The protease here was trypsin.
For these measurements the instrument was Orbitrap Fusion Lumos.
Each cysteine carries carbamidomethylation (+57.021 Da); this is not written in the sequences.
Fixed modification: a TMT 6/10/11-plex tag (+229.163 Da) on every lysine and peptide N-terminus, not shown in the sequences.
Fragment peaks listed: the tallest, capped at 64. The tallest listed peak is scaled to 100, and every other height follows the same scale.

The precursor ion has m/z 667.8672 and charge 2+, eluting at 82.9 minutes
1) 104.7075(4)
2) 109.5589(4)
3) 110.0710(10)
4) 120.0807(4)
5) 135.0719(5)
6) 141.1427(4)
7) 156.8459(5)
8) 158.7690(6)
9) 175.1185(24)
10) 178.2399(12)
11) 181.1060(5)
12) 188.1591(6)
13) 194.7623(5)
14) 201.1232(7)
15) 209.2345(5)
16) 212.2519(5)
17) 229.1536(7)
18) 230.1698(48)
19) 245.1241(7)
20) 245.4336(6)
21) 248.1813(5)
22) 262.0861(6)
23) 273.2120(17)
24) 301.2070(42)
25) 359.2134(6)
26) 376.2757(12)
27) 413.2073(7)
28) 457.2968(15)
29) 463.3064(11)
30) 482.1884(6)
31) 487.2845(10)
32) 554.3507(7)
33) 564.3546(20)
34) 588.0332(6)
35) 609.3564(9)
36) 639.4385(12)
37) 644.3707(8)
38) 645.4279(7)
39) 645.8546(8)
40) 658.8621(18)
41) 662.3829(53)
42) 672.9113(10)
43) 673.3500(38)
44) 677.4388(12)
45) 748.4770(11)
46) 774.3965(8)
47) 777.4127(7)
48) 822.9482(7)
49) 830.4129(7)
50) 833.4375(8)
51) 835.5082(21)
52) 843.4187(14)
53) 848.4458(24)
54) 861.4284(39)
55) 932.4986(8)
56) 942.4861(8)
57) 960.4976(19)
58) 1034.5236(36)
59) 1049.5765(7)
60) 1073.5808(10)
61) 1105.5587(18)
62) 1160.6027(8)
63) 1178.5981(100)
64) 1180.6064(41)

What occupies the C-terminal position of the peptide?
Residue: arginine (R).

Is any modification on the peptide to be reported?
Modifications to report: none.

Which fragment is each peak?
  175.1185 y1 +R
  662.3829 y6
  777.4127 y7 +D
  848.4458 y8 +A
  1034.5236 y9 +W
  301.2070 b1 +A
  487.2845 b2 +W
  673.3500 b4 +AD
  774.3965 b5 +T
  861.4284 b6 +S
  960.4976 b7 +V
  1073.5808 b8 +L
  1160.6027 b9 +S
  245.1241 y2-NH3
  644.3707 y6-H2O
  843.4187 b6-H2O
  942.4861 b7-H2O
  273.2120 a1
  833.4375 a6
  932.4986 a7
  658.8621 precursor-H2O++
  201.1232 int. LS
  230.1698 intact tag

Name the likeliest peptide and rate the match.
AWADTSVLSR
Reliability: high